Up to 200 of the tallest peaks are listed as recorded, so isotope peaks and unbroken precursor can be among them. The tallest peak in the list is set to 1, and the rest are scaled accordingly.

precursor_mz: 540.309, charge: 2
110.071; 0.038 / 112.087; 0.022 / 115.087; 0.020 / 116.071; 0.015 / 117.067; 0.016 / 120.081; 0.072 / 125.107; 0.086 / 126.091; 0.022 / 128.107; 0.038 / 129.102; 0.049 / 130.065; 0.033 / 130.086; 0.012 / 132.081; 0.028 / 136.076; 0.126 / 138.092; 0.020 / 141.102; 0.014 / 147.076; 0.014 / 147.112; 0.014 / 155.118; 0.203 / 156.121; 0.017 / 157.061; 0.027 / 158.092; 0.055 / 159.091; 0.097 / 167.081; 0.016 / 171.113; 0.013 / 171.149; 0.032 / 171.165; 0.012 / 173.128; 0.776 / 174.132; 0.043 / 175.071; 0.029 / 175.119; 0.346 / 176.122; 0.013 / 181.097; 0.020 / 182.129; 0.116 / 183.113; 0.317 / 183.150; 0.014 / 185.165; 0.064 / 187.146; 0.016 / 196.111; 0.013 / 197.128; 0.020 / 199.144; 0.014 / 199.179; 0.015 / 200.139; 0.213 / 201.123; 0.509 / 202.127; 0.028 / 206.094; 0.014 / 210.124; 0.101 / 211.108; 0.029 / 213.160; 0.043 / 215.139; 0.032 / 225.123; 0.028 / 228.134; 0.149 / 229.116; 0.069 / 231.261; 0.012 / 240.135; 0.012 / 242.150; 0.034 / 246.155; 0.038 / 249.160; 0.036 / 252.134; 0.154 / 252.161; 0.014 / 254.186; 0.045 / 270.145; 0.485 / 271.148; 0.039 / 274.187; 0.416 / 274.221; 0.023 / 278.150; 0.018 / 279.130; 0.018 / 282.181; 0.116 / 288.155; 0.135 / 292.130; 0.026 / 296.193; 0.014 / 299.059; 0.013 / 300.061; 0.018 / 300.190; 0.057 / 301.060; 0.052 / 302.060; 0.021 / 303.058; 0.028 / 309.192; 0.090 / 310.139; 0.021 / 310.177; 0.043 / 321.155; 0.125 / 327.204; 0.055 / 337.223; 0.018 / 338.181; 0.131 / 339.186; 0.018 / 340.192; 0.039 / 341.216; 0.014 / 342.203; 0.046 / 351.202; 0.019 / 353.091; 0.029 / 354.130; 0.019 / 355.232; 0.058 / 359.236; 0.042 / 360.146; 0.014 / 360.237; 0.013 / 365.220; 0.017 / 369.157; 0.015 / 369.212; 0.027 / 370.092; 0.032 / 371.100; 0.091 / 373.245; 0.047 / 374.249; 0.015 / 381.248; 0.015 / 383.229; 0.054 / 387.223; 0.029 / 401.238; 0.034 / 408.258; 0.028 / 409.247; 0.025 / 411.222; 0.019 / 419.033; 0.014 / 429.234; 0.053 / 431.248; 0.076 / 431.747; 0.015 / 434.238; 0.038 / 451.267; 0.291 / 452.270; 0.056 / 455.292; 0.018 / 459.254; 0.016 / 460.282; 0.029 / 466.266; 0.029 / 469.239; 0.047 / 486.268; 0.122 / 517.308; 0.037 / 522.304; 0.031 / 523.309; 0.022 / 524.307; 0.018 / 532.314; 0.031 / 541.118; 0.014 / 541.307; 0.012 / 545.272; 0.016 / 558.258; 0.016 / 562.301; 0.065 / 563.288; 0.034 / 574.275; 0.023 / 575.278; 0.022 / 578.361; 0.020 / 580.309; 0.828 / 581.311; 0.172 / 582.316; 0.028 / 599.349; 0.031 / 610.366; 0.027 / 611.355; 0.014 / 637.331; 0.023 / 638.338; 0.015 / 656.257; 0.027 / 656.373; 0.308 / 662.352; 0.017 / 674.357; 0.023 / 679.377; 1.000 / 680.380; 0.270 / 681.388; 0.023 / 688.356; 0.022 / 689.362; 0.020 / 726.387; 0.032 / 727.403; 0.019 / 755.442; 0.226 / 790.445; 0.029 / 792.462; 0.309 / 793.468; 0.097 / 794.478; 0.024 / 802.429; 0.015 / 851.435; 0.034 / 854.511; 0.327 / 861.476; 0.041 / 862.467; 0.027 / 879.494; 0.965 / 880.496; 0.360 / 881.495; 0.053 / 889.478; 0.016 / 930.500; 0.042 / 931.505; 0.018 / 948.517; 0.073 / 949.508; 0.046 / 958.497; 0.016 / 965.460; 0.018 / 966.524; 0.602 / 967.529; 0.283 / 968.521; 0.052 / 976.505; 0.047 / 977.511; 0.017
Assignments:
y1	175.119
y2	338.181
y3	451.267
y4	580.309
y5	679.377
y5++	340.192
y6	792.462
y7	879.494
y8	966.524
b2	201.123
b3	288.155
b4	401.238
y1-NH3	158.092
y2-NH3	321.155
y3-NH3	434.238
y4-H2O	562.301
y4-NH3	563.288
y5-NH3	662.352
y7-H2O	861.476
y7-NH3	862.467
y7-H2O++	431.248
y8-H2O	948.517
b2-H2O	183.113
b3-H2O	270.145
b4-H2O	383.229
a2	173.128
a4	373.245
internal SS-CO	147.076
internal SS-H2O	157.061
internal SS	175.071
internal LV-CO	185.165
internal VE-H2O	211.108
internal LV	213.160
internal VE	229.116
internal SLV-H2O	282.181
internal SLV	300.190
internal LVE	342.203
internal SSLV	387.223
internal SLVE	429.234
imm R-NH3	112.087
imm Y	136.076
a2 iso1	174.132
y1 iso1	176.122
b2 iso1	202.127
b3-H2O iso1	271.148
y2 iso1	339.186
a4 iso1	374.249
y7-H2O++ iso1	431.747
y3 iso1	452.270
y4 iso1	581.311
y4 iso2	582.316
y5 iso1	680.380
y5 iso2	681.388
y6 iso1	793.468
y6 iso2	794.478
y7 iso1	880.496
y7 iso2	881.495
y8 iso1	967.529
Proposed peptide: LSSLVEIYR
Estimated probability: 0.99
Chemical formula: C49H82N12O15
Calculated monoisotopic mass: 1078.6023 Da
Intensity explained: 65%
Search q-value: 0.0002
Precursor neutral mass: 1078.603 Da
Order not shown by the fragments: none

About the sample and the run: Digestion: trypsin. Fragmentation by HCD; spectra measured on Q Exactive.